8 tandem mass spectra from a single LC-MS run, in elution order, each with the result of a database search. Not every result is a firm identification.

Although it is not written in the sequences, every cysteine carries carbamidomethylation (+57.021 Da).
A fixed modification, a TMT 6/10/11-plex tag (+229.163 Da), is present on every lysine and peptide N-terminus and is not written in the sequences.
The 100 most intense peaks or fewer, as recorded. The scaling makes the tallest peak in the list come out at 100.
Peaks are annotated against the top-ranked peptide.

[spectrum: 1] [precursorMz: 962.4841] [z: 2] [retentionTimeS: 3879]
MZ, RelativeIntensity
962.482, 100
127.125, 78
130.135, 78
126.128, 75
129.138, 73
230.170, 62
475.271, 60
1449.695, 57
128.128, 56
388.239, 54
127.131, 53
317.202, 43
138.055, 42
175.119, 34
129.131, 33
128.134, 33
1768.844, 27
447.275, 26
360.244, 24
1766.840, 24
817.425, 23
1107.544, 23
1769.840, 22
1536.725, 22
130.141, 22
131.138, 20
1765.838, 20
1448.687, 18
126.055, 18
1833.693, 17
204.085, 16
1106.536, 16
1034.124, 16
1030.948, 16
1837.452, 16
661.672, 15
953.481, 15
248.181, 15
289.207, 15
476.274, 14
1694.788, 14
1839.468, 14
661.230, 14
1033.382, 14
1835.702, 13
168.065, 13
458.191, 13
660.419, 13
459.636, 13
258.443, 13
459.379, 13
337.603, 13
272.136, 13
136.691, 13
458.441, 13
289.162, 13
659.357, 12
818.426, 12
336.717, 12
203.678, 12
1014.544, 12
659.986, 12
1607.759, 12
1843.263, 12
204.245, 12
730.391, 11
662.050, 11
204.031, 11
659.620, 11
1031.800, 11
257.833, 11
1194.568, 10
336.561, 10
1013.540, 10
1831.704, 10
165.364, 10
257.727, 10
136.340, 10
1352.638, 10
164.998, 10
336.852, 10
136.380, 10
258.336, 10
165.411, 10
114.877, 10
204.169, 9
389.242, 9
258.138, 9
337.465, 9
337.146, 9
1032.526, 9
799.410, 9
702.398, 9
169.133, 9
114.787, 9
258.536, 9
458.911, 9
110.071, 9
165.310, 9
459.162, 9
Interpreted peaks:
* 175.119 = y1
* 289.162 = y2
* 1106.536 = y9
* 1448.687 = y13
* 317.202 = b1
* 388.239 = b2
* 475.271 = b3
* 659.357 = b5
* 730.391 = b6
* 817.425 = b7
* 1013.540 = b9
* 272.136 = y2-NH3
* 799.410 = b7-H2O
* 289.207 = a1
* 360.244 = a2
* 447.275 = a3
* 702.398 = a6
* 230.170 = cleaved tag
* 126.128 = tag reporter
* 127.125 = tag reporter
* 127.131 = tag reporter
* 128.128 = tag reporter
* 128.134 = tag reporter
* 129.131 = tag reporter
* 129.138 = tag reporter
* 130.135 = tag reporter
* 130.141 = tag reporter
* 131.138 = tag reporter
* 389.242 = b2 13C
* 476.274 = b3 13C
* 818.426 = b7 13C
* 1014.544 = b9 13C
* 1107.544 = y9 13C
* 1449.695 = y13 13C
Possible identities:
#1 SASPSASPVVCYQANR via the M+1 peak, near certain, 99%
Residues the ladder does not order: P4-S5, P8-V9, V10-A14

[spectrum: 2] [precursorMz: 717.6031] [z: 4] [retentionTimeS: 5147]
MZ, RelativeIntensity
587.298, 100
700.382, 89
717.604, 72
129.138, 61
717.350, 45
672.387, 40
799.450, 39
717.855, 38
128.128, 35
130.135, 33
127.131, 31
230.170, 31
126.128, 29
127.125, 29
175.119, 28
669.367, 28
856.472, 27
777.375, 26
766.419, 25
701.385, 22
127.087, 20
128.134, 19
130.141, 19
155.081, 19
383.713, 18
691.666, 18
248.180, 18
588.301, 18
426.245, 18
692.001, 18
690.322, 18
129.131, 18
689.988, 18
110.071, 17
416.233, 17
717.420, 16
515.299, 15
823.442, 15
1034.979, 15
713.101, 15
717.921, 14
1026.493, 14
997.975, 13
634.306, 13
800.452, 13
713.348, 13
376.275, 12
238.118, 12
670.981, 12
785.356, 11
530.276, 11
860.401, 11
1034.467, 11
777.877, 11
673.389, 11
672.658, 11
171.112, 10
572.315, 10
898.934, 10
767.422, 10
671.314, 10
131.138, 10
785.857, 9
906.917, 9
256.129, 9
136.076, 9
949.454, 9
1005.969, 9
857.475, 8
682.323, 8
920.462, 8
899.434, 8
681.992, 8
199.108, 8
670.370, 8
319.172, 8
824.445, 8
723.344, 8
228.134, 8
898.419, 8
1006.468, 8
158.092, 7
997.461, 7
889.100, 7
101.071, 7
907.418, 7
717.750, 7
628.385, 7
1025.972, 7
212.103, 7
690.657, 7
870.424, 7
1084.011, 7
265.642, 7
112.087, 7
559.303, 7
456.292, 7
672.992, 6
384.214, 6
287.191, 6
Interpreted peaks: nothing assigned
Possible identities: unidentified

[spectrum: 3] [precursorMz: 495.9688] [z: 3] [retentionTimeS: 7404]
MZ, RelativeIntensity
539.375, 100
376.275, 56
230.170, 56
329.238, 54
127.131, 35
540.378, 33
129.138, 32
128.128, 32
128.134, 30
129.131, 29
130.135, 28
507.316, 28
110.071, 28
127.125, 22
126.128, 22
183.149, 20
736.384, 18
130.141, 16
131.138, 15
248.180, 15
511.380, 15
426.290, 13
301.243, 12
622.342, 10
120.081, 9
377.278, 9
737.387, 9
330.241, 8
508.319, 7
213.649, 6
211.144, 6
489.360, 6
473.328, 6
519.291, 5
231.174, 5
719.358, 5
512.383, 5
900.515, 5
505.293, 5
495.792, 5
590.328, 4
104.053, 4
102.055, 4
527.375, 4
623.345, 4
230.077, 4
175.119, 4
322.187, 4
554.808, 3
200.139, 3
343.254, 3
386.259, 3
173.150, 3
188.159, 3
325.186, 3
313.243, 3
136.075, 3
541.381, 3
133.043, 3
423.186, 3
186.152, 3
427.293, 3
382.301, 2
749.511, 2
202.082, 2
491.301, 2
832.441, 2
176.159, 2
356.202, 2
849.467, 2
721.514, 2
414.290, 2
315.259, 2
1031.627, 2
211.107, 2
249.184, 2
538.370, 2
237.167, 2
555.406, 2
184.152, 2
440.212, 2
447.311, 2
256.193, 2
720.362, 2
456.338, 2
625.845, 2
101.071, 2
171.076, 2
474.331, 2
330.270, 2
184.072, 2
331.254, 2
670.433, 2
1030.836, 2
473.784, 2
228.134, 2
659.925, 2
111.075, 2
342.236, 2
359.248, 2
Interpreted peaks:
* 376.275 = y1
* 507.316 = y2
* 622.342 = y3
* 736.384 = y4
* 849.467 = y5
* 329.238 = b1
* 426.290 = b2
* 539.375 = b3
* 749.511 = b5
* 359.248 = y1-NH3
* 719.358 = y4-NH3
* 832.441 = y5-NH3
* 301.243 = a1
* 511.380 = a3
* 721.514 = a5
* 183.149 = int. PL-CO
* 200.139 = int. IN-CO
* 202.082 = int. ND-CO
* 211.144 = int. PL
* 228.134 = int. IN
* 230.077 = int. ND
* 325.186 = int. PIN
* 440.212 = int. PIND
* 104.053 = Imm-M
* 230.170 = cleaved tag
* 126.128 = tag reporter
* 127.125 = tag reporter
* 127.131 = tag reporter
* 128.128 = tag reporter
* 128.134 = tag reporter
* 129.131 = tag reporter
* 129.138 = tag reporter
* 130.135 = tag reporter
* 130.141 = tag reporter
* 131.138 = tag reporter
* 184.152 = int. PL-CO 13C
* 231.174 = cleaved tag 13C
* 330.241 = b1 13C
* 377.278 = y1 13C
* 427.293 = b2 13C
* 508.319 = y2 13C
* 512.383 = a3 13C
* 540.378 = b3 13C
* 541.381 = b3 13C2
* 623.345 = y3 13C
* 720.362 = y4-NH3 13C
* 737.387 = y4 13C
Possible identities:
#1 VPLPINDMK via the M+1 peak, near certain, 99%
Residues the ladder does not order: none

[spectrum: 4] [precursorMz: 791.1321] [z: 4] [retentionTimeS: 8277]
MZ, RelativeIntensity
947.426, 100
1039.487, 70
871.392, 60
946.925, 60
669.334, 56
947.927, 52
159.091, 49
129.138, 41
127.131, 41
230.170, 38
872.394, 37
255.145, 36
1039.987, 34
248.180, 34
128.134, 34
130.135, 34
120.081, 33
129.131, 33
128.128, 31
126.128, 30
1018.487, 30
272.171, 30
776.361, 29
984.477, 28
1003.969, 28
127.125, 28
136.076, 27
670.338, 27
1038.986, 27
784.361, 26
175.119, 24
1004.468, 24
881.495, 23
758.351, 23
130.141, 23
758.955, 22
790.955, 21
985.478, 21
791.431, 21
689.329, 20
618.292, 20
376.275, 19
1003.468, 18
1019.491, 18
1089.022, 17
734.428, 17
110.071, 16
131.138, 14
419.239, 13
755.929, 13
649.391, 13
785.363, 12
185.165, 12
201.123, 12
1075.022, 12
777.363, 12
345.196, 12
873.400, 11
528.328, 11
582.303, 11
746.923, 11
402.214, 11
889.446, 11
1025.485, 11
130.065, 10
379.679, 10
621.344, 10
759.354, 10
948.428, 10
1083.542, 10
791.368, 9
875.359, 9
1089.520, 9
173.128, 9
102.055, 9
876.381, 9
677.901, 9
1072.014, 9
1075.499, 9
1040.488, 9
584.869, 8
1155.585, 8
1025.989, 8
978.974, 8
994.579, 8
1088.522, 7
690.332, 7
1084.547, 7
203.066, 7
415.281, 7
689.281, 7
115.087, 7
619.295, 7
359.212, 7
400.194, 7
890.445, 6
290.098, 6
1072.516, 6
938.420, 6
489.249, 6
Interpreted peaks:
* 175.119 = y1
* 272.171 = y2
* 419.239 = y3
* 582.303 = y4
* 669.334 = y5
* 784.361 = y6
* 871.392 = y7
* 984.477 = y8
* 1083.542 = y9
* 690.332 = y24 4+
* 345.196 = b1
* 402.214 = b2
* 489.249 = b3
* 618.292 = b4
* 689.329 = b5
* 776.361 = b6
* 889.446 = b7
* 1018.487 = b8
* 946.925 = b15 2+
* 1003.468 = b16 2+
* 1038.986 = b17 2+
* 1088.522 = b18 2+
* 255.145 = y2-NH3
* 758.351 = b6-H2O
* 173.128 = int. SL-CO
* 201.123 = int. SL
* 203.066 = int. SD
* 290.098 = int. SSD
* 400.194 = int. DRQ
* 102.055 = Imm-E
* 120.081 = Imm-F
* 136.076 = Imm-Y
* 159.091 = Imm-W
* 230.170 = cleaved tag
* 126.128 = tag reporter
* 127.125 = tag reporter
* 127.131 = tag reporter
* 128.128 = tag reporter
* 128.134 = tag reporter
* 129.131 = tag reporter
* 129.138 = tag reporter
* 130.135 = tag reporter
* 130.141 = tag reporter
* 131.138 = tag reporter
* 619.295 = b4 13C
* 670.338 = y5 13C
* 759.354 = b6-H2O 13C
* 777.363 = b6 13C
* 785.363 = y6 13C
* 872.394 = y7 13C
* 873.400 = y7 13C2
* 890.445 = b7 13C
* 947.426 = b15 2+ 13C
* 947.927 = b15 2+ 13C2
* 948.428 = b15 2+ 13C3
* 985.478 = y8 13C
* 1003.969 = b16 2+ 13C
* 1004.468 = b16 2+ 13C2
* 1019.491 = b8 13C
* 1039.487 = b17 2+ 13C
* 1039.987 = b17 2+ 13C2
* 1040.488 = b17 2+ 13C3
* 1084.547 = y9 13C
* 1089.022 = b18 2+ 13C
* 1089.520 = b18 2+ 13C2
Possible identities:
#1 DGSEASLEWSSDRQDIAVISDSYFPR via the M+2 peak, near certain, 98%
Residues the ladder does not order: W9-D15

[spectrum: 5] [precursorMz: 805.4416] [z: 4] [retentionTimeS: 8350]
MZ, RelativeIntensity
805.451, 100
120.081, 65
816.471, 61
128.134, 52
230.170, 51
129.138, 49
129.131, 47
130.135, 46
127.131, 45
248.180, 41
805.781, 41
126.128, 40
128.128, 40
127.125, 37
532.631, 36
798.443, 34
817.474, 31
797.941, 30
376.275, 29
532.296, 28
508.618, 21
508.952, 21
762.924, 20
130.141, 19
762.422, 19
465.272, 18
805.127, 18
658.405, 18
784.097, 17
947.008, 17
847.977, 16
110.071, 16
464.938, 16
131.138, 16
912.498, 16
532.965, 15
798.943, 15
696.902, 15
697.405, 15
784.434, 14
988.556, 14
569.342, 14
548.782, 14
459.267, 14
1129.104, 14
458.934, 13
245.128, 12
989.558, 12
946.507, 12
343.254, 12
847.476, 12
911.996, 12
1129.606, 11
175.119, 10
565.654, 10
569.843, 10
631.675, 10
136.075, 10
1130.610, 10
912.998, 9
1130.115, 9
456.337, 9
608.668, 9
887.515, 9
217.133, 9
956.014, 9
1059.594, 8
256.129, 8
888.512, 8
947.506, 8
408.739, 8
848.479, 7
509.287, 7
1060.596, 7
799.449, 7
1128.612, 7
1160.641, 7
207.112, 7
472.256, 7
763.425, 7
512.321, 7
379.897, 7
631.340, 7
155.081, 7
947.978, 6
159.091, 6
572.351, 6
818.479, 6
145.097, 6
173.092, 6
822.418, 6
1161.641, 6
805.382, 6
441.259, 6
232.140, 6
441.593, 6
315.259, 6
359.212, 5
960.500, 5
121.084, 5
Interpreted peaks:
* 175.119 = y1
* 232.140 = y2
* 572.351 = y5
* 816.471 = y7
* 408.739 = y7 2+
* 887.515 = y8
* 988.556 = y9
* 1059.594 = y10
* 1160.641 = y11
* 359.212 = b1
* 512.321 = b5 2+
* 569.342 = b6 2+
* 379.897 = b6 3+
* 441.259 = b8 3+
* 696.902 = b9 2+
* 464.938 = b9 3+
* 762.422 = b10 2+
* 508.618 = b10 3+
* 797.941 = b11 2+
* 532.296 = b11 3+
* 847.476 = b12 2+
* 911.996 = b13 2+
* 946.507 = b14-H2O 2+
* 947.008 = b14-NH3 2+
* 145.097 = int. TA-CO
* 155.081 = int. TA-H2O
* 173.092 = int. TA
* 217.133 = int. PF-CO
* 245.128 = int. PF
* 256.129 = int. PSA
* 472.256 = int. PFVQ
* 110.071 = Imm-H
* 120.081 = Imm-F
* 230.170 = cleaved tag
* 126.128 = tag reporter
* 127.125 = tag reporter
* 127.131 = tag reporter
* 128.128 = tag reporter
* 128.134 = tag reporter
* 129.131 = tag reporter
* 129.138 = tag reporter
* 130.135 = tag reporter
* 130.141 = tag reporter
* 131.138 = tag reporter
* 121.084 = Imm-F 13C
* 441.593 = b8 3+ 13C
* 465.272 = b9 3+ 13C
* 508.952 = b10 3+ 13C
* 509.287 = b10 3+ 13C2
* 532.631 = b11 3+ 13C
* 532.965 = b11 3+ 13C2
* 569.843 = b6 2+ 13C
* 697.405 = b9 2+ 13C
* 762.924 = b10 2+ 13C
* 763.425 = b10 2+ 13C2
* 798.443 = b11 2+ 13C
* 798.943 = b11 2+ 13C2
* 799.449 = b11 2+ 13C3
* 817.474 = y7 13C
* 818.479 = y7 13C2
* 847.977 = b12 2+ 13C
* 848.479 = b12 2+ 13C2
* 888.512 = y8 13C
* 912.498 = b13 2+ 13C
* 912.998 = b13 2+ 13C2
* 947.506 = b14-NH3 2+ 13C
* 989.558 = y9 13C
* 1060.596 = y10 13C
* 1161.641 = y11 13C
Possible identities:
#1 EIGHKNPSAMAVESFTATAPFVQIGR via the M+2 peak, very likely, 90%
Residues the ladder does not order: I2-K5, P7-S8, S14-F15, P20-F21, V22-I24

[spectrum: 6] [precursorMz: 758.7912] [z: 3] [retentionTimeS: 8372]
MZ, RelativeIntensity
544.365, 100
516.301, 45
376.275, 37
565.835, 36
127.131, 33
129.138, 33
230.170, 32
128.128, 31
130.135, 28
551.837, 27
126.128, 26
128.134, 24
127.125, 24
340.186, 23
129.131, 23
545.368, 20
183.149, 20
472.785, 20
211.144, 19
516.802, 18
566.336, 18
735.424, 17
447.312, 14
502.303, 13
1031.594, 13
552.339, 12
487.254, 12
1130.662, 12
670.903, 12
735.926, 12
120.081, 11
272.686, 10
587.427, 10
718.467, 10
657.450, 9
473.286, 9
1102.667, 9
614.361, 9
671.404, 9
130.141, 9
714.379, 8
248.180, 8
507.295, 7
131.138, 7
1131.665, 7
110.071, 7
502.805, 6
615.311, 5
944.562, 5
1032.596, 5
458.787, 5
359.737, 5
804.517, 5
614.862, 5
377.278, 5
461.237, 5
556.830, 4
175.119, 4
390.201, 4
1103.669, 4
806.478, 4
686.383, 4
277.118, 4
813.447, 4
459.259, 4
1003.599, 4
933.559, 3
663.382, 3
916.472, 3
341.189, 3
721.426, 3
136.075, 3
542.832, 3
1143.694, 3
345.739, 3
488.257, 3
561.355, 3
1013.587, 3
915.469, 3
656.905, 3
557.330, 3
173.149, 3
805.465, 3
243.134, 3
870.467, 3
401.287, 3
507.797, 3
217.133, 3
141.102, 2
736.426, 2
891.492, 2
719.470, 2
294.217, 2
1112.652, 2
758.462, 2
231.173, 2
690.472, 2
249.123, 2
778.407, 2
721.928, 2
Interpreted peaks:
* 376.275 = y1
* 447.312 = y2
* 544.365 = y3
* 272.686 = y3 2+
* 657.450 = y4
* 804.517 = y5
* 933.559 = y6
* 1143.694 = y8
* 587.427 = b1
* 294.217 = b1 2+
* 718.467 = b2
* 359.737 = b2 2+
* 944.562 = b4
* 472.785 = b4 2+
* 1031.594 = b5
* 516.301 = b5 2+
* 1130.662 = b6
* 565.835 = b6 2+
* 614.361 = b7 2+
* 670.903 = b8 2+
* 735.424 = b9 2+
* 1013.587 = b5-H2O
* 507.295 = b5-H2O 2+
* 1112.652 = b6-H2O
* 556.830 = b6-H2O 2+
* 690.472 = a2
* 1003.599 = a5
* 1102.667 = a6
* 183.149 = int. PL-CO
* 211.144 = int. PL
* 243.134 = int. LE
* 249.123 = int. EF-CO
* 277.118 = int. EF
* 340.186 = int. PLE
* 390.201 = int. LEF
* 487.254 = int. PLEF
* 120.081 = Imm-F
* 230.170 = cleaved tag
* 126.128 = tag reporter
* 127.125 = tag reporter
* 127.131 = tag reporter
* 128.128 = tag reporter
* 128.134 = tag reporter
* 129.131 = tag reporter
* 129.138 = tag reporter
* 130.135 = tag reporter
* 130.141 = tag reporter
* 131.138 = tag reporter
* 231.173 = cleaved tag 13C
* 341.189 = int. PLE 13C
* 377.278 = y1 13C
* 473.286 = b4 2+ 13C
* 488.257 = int. PLEF 13C
* 507.797 = b5-H2O 2+ 13C
* 516.802 = b5 2+ 13C
* 545.368 = y3 13C
* 557.330 = b6-H2O 2+ 13C
* 566.336 = b6 2+ 13C
* 614.862 = b7 2+ 13C
* 671.404 = b8 2+ 13C
* 719.470 = b2 13C
* 735.926 = b9 2+ 13C
* 736.426 = b9 2+ 13C2
* 1032.596 = b5 13C
* 1103.669 = a6 13C
* 1131.665 = b6 13C
Possible identities:
#1 KMPESVPLEFIPAK via the M+1 peak, near certain, 99%
Residues the ladder does not order: P3-E4

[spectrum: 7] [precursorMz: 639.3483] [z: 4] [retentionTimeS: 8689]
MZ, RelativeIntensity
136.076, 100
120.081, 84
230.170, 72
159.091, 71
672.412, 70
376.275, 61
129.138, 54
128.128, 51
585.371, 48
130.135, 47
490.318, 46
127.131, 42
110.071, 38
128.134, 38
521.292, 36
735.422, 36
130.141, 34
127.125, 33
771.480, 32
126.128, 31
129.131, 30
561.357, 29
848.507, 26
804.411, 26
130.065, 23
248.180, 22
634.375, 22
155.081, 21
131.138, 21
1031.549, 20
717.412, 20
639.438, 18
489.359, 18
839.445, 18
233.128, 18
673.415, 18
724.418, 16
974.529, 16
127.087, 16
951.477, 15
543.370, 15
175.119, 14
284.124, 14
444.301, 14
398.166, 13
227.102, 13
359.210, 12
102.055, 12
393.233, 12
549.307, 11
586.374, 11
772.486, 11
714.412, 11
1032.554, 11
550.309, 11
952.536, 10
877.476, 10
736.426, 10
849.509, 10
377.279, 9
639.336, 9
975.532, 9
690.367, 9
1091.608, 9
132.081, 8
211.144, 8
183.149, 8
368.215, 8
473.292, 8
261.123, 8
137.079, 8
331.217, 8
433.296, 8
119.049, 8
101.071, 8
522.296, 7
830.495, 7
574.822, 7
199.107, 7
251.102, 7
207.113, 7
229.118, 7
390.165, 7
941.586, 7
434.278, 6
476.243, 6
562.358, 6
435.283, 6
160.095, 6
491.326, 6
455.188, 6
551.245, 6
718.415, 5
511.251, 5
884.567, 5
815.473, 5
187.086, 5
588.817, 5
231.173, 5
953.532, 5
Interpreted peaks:
* 376.275 = y1
* 490.318 = y2
* 561.357 = y3
* 724.418 = y4
* 839.445 = y5
* 952.536 = y6
* 393.233 = b1
* 521.292 = b2
* 634.375 = b3
* 735.422 = b4
* 848.507 = b5
* 1091.608 = b7
* 473.292 = y2-NH3
* 717.412 = b4-H2O
* 830.495 = b5-H2O
* 284.124 = int. GPE
* 398.166 = int. PEGN
* 511.251 = int. PEGNI
* 101.071 = Imm-Q
* 102.055 = Imm-E
* 136.076 = Imm-Y
* 159.091 = Imm-W
* 230.170 = cleaved tag
* 126.128 = tag reporter
* 127.125 = tag reporter
* 127.131 = tag reporter
* 128.128 = tag reporter
* 128.134 = tag reporter
* 129.131 = tag reporter
* 129.138 = tag reporter
* 130.135 = tag reporter
* 130.141 = tag reporter
* 131.138 = tag reporter
* 137.079 = Imm-Y 13C
* 160.095 = Imm-W 13C
* 231.173 = cleaved tag 13C
* 377.279 = y1 13C
* 491.326 = y2 13C
* 522.296 = b2 13C
* 562.358 = y3 13C
* 718.415 = b4-H2O 13C
* 736.426 = b4 13C
* 849.509 = b5 13C
* 953.532 = y6 13C
Possible identities:
#1 YQITLWGPEGNILDYANK via the M+1 peak, very likely, 95%
Residues the ladder does not order: W6-G7, P8-I12

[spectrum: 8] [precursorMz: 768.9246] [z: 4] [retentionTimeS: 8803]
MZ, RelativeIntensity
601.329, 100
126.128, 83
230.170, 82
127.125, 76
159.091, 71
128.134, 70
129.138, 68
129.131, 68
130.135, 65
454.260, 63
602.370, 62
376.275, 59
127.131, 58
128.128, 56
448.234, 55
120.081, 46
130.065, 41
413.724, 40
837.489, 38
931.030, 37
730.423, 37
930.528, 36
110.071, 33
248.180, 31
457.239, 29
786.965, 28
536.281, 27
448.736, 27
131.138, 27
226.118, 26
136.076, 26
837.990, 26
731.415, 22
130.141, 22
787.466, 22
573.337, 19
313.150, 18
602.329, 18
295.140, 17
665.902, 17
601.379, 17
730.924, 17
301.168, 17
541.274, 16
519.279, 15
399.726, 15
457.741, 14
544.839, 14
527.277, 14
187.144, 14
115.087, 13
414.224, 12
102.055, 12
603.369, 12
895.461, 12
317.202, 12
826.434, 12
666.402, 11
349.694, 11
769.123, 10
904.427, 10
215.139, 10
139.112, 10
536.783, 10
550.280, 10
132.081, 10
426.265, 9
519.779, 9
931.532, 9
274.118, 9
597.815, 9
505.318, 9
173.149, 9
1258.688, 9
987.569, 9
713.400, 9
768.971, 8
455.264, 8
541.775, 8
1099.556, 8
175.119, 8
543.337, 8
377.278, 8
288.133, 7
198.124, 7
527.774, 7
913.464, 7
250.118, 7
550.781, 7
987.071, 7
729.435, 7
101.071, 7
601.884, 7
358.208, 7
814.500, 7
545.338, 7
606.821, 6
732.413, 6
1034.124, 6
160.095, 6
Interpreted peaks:
* 376.275 = y1
* 505.318 = y2
* 602.370 = y3
* 731.415 = y4
* 544.839 = y5 2+
* 601.379 = y6 2+
* 665.902 = y7 2+
* 730.423 = y8 2+
* 786.965 = y9 2+
* 837.489 = y10 2+
* 930.528 = y11 2+
* 987.071 = y12 2+
* 317.202 = b1
* 454.260 = b2
* 601.329 = b3
* 301.168 = b3 2+
* 349.694 = b4 2+
* 826.434 = b5
* 413.724 = b5 2+
* 913.464 = b6
* 457.239 = b6 2+
* 1099.556 = b7
* 550.280 = b7 2+
* 606.821 = b8 2+
* 713.400 = y4-H2O
* 895.461 = b6-H2O
* 448.234 = b6-H2O 2+
* 541.274 = b7-H2O 2+
* 597.815 = b8-H2O 2+
* 426.265 = a2
* 573.337 = a3
* 187.144 = int. TI-CO
* 198.124 = int. PQ-CO
* 215.139 = int. TI
* 226.118 = int. PQ
* 274.118 = int. SW
* 288.133 = int. WT
* 295.140 = int. PQS-H2O
* 313.150 = int. PQS
* 729.435 = int. EELK
* 101.071 = Imm-Q
* 102.055 = Imm-E
* 110.071 = Imm-H
* 120.081 = Imm-F
* 159.091 = Imm-W
* 230.170 = cleaved tag
* 126.128 = tag reporter
* 127.125 = tag reporter
* 127.131 = tag reporter
* 128.128 = tag reporter
* 128.134 = tag reporter
* 129.131 = tag reporter
* 129.138 = tag reporter
* 130.135 = tag reporter
* 130.141 = tag reporter
* 131.138 = tag reporter
* 160.095 = Imm-W 13C
* 377.278 = y1 13C
* 414.224 = b5 2+ 13C
* 448.736 = b6-H2O 2+ 13C
* 455.264 = b2 13C
* 457.741 = b6 2+ 13C
* 541.775 = b7-H2O 2+ 13C
* 545.338 = y5 2+ 13C
* 550.781 = b7 2+ 13C
* 601.884 = y6 2+ 13C
* 602.329 = b3 13C
* 603.369 = y3 13C
* 666.402 = y7 2+ 13C
* 730.924 = y8 2+ 13C
* 732.413 = y4 13C
* 787.466 = y9 2+ 13C
* 837.990 = y10 2+ 13C
* 931.030 = y11 2+ 13C
* 931.532 = y11 2+ 13C2
* 987.569 = y12 2+ 13C
Possible identities:
#1 SHFPQSWLWTIEELKEPEK via the M+1 peak, near certain, 99%
Residues the ladder does not order: none

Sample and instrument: Organism of origin: Mus musculus. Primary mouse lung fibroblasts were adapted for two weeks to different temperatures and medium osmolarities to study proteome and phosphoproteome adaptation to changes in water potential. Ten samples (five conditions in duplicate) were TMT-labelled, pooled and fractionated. Experimental condition: material: primary lung fibroblasts; tmt channels: control, hypoosmotic, hyperosmotic, low temperature, high temperature (duplicates) mixed in one run. Cleavage enzyme: trypsin. Recorded with HCD fragmentation (instrument: Q Exactive).